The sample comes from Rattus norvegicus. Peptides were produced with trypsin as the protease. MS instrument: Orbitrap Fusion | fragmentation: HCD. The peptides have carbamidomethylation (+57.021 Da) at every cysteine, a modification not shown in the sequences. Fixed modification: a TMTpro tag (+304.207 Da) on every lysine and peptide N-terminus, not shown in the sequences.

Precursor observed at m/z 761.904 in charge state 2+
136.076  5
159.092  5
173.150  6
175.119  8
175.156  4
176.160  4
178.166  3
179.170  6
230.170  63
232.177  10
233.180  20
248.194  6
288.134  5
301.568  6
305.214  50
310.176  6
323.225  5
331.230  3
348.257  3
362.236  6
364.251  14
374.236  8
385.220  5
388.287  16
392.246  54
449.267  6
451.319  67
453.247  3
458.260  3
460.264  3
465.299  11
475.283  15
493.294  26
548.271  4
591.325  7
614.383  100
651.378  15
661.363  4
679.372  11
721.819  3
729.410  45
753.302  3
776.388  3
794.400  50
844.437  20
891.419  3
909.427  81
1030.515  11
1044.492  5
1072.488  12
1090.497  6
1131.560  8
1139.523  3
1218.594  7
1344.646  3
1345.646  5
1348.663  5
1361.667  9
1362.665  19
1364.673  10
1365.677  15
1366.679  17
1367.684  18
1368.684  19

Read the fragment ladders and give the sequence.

Neutral mass 1521.793 Da (precursor m/z 761.904, 2+).

y series read C-terminus first; origin at water plus a proton (19.018):
y1 451.319: +432.301 = K(+304.21)
y2 614.383: +163.064 = Y
y3 729.410: +115.027 = D
y4 844.437: +115.027 = D
y5 1030.515: +186.078 = W
y6 1131.560: +101.045 = T
Subtracting the last y ion from MH+: 391.24 = S with the terminal +304.21

The b series goes from the N-terminus, and its starting value is a proton (1.007):
b1 392.246: +391.239 = S with the terminal +304.21
b2 493.294: +101.048 = T
b3 679.372: +186.078 = W
b4 794.400: +115.028 = D
b5 909.427: +115.027 = D
b6 1072.488: +163.061 = Y
(MH+ - H2O) less the final b ion: 432.30 = K(+304.21)

The matched sequence, STWDDYK, has a theoretical mass of 1521.796 Da.

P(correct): 99%
Ions assigned: 451.32 is y1 +K, 614.38 is y2 +Y, 729.41 is y3 +D, 844.44 is y4 +D, 1030.52 is y5 +W, 1131.56 is y6 +T, 392.25 is b1 +S, 493.29 is b2 +T, 679.37 is b3 +W, 794.40 is b4 +D, 909.43 is b5 +D, 1072.49 is b6 +Y, 475.28 is b2-H2O, 661.36 is b3-H2O, 776.39 is b4-H2O, 891.42 is b5-H2O, 364.25 is a1, 465.30 is a2, 651.38 is a3, 1044.49 is a6, 288.13 is TW internal, 136.08 is imm Y, 159.09 is imm W, 305.21 is tag ion